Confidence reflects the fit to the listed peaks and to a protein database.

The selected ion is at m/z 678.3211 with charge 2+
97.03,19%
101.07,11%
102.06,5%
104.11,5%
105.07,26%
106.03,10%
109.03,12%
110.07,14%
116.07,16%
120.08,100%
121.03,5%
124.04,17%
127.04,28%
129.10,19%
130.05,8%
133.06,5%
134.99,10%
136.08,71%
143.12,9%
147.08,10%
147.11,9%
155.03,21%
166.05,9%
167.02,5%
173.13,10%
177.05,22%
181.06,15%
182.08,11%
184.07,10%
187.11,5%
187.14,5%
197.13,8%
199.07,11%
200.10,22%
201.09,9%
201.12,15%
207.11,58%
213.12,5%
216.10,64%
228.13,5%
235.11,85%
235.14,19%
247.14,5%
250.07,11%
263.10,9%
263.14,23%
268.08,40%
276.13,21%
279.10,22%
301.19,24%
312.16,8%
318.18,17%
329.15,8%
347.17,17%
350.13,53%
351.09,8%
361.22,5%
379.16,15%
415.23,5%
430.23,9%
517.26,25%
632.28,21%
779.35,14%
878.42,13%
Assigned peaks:
y1 +K	147.11
y3 +GP	301.19
y4 +E	430.23
y5 +S	517.26
y6 +N(+0.98)	632.28
y7 +F	779.35
y8 +V	878.42
b2 +SQ	216.10
b3 +Y	379.16
y1-H2O	129.10
b2-NH3	199.07
int(FN(+0.98)S)	350.13
Q immonium	101.07
E immonium	102.06
F immonium	120.08
Y immonium	136.08
Peptide: SQYVVFN(+0.98)SEGPK
Confidence: almost certain, 99%
Modifications: deamidation on N7
Chemical formula: C61H90N14O21
Theoretical neutral mass: 1354.6405 Da
Explained intensity: 39%
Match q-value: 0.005
Precursor neutral mass: 1354.628 Da
Residues whose order the peaks leave open: S1-Q2, G10-P11

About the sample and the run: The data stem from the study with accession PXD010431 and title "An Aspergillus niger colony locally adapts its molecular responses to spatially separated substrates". The analysed material came from Aspergillus niger. The study asks whether a single Aspergillus niger colony adapts its molecular responses locally when different parts of it grow on spatially separated carbon substrates (glucose, wheat bran, sugar beet pulp). Colony sections were profiled by transcriptomics, proteomics and metabolomics; this dataset holds a proteomics run. Experimental condition: extract: tryptic peptides. Proteolysis was carried out with trypsin. MS used: Q Exactive.